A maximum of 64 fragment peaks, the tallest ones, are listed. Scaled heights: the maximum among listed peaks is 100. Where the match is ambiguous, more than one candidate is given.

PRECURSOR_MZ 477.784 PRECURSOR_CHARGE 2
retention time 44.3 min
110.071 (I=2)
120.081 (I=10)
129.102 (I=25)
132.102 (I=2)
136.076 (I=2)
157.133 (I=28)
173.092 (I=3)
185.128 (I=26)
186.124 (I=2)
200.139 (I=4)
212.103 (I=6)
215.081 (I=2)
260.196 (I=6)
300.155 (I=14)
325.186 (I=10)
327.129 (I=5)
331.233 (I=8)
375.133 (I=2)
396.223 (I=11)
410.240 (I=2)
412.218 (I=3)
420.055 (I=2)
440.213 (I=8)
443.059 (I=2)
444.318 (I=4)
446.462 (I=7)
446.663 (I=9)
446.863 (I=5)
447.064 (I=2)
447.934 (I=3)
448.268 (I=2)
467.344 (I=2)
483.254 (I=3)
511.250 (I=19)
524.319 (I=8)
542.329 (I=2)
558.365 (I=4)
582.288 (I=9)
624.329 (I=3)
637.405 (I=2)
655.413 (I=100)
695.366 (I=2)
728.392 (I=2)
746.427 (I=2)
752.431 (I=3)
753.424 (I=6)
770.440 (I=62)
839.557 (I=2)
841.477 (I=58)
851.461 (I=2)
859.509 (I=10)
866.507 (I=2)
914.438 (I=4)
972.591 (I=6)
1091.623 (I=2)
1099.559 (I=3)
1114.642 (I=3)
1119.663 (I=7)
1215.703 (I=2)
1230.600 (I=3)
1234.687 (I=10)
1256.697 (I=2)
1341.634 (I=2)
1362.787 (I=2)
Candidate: IADPNIAKL, probability 99%
PTMs: none
Molecular formula: C43H75N11O13
Calculated mass: 953.5546 Da
Explained intensity: 69%
From protein: Integrator complex subunit 2 (INTS2, Q9H0H0)
Taxon: Homo sapiens
Observed mass: 953.553 Da
Fragment ions:
- y6+, 655.41
- y7+, 770.44
- y8+, 841.48
- a2+, 157.13
- b2+, 185.13
- b5+, 511.25
- b3+, 300.16
- internal PNIA, 396.22
- internal PNI, 325.19
- internal PNIAK, 524.32
- y3+, 331.23
- internal DPNI, 440.21
- y2+, 260.20
- internal PN, 212.10
- internal DPN, 327.13
- y4+, 444.32
- internal AK, 200.14
- y5+, 558.37
- y7-H2O+, 752.43
- b6+, 624.33
- a5+, 483.25
- b7+, 695.37
- y1+, 132.10

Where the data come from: The sample under study is from Homo sapiens. The sample: strain: C8166; material: T cell line cells; treatment: uninfected; extract: HLA class I-bound peptides (W6/32 immunoprecipitation). Enzyme field: none; sample not digested. Note that the instrument was Orbitrap Fusion Lumos.